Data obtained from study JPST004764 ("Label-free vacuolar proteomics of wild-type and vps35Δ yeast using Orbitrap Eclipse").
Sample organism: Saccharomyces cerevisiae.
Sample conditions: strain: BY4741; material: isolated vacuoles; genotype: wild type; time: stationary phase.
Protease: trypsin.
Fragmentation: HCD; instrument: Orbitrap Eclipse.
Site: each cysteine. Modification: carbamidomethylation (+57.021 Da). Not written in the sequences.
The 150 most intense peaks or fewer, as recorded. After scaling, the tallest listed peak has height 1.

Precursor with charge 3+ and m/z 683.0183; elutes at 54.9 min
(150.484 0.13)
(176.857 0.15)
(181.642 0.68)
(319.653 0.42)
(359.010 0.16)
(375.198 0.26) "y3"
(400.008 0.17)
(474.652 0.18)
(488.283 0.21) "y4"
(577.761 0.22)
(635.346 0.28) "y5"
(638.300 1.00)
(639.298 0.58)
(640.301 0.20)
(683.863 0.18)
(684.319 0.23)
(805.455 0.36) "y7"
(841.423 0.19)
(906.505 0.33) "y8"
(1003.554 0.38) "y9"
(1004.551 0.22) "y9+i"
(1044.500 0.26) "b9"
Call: LPNGLEYEQPTGLFINNK (confidence 90%)
Modified residues: none
Error: -4.5 ppm
Explained intensity: 34%
Bonds covered: 6 of 17
From protein: Potassium-activated aldehyde dehydrogenase, mitochondrial (ALD4, P46367)
Species: Saccharomyces cerevisiae